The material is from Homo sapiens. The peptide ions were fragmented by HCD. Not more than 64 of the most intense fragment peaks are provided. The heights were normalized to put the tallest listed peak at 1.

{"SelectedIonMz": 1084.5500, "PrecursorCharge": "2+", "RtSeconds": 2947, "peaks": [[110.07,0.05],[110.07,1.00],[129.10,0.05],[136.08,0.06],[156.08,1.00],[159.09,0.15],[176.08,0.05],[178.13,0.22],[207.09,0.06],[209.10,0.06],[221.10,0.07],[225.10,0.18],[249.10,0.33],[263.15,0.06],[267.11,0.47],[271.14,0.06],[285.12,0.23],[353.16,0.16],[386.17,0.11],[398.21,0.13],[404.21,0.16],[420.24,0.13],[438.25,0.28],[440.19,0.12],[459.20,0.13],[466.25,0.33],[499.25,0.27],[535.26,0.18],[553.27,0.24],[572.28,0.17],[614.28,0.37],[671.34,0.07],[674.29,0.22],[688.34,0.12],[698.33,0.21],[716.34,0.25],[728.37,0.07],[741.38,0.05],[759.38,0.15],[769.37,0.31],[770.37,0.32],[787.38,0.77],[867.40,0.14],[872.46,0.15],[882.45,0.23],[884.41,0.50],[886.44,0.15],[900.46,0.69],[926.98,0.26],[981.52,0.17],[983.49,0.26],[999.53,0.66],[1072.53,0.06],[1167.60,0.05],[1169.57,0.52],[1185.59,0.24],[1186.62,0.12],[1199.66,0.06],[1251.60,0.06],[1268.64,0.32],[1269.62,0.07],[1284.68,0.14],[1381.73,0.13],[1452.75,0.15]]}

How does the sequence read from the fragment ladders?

Charge 2+ and m/z 1084.5500 put the neutral mass of the precursor at 2167.085 Da.

y series, read from the C-terminus, starting from water plus a proton (19.018):
y1 156.08: +137.06 = H
y2 285.12: +129.04 = E
y3 398.21: +113.09 = L/I
y4 499.25: +101.04 = T
y5 614.28: +115.03 = D
y 770.37: +156.09 = a gap that may be R, or G + V (this step gives no order)
y 884.41: +114.04 = N
y 983.49: +99.08 = V
y 1169.57: +186.08 = W
y 1268.64: +99.07 = V
y 1381.73: +113.09 = L/I
Interval from the last y ion to the full peptide (MH+): 786.36 = residues left unassigned

b ladder, starting at 1.007 for a proton, read from the N-terminus:
b 466.25: +465.24 = residues left unassigned
b 553.27: +87.02 = S
b 716.34: +163.07 = Y
b 787.38: +71.04 = A
b 900.46: +113.08 = L/I
b 999.53: +99.07 = V
b 1185.59: +186.06 = W

What the steps support is <465.24>SYALVWVN<156.09>DTLEH; they leave the rest open. Mass does not tell L from I, so L stands for either.

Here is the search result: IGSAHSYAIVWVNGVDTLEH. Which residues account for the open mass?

IGSAH accounts for the 465.24 gap (calc. 465.234).
GV accounts for the 156.09 gap (calc. 156.090).
Whole peptide: calculated 2167.070 Da, measured 2167.085.

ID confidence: very high, 99%
Identified fragments: {"110.07": "imm. H", "136.08": "imm. Y", "156.08": "y1+", "159.09": "imm. W", "207.09": "int HS-H2O", "209.10": "int AH", "225.10": "int HS", "267.11": "y2-H2O+", "271.14": "int VNG", "285.12": "y2+", "353.16": "int GSAH", "386.17": "int NGVD", "398.21": "y3+", "438.25": "a5+", "459.20": "int AHSY", "466.25": "b5+", "499.25": "y4+", "535.26": "b6-H2O+", "553.27": "b6+", "614.28": "y5+", "688.34": "a7+", "698.33": "b7-H2O+", "716.34": "b7+", "728.37": "b14++", "759.38": "a8+", "769.37": "b8-H2O+", "770.37": "y7+", "787.38": "b8+", "867.40": "y8-NH3+", "872.46": "a9+", "882.45": "b9-H2O+", "884.41": "y8+", "900.46": "b9+", "981.52": "b10-H2O+", "983.49": "y9+", "999.53": "b10+", "1167.60": "b11-H2O+", "1169.57": "y10+", "1185.59": "b11+", "1251.60": "y11-NH3+", "1268.64": "y11+", "1284.68": "b12+", "1381.73": "y12+", "1452.75": "y13+"}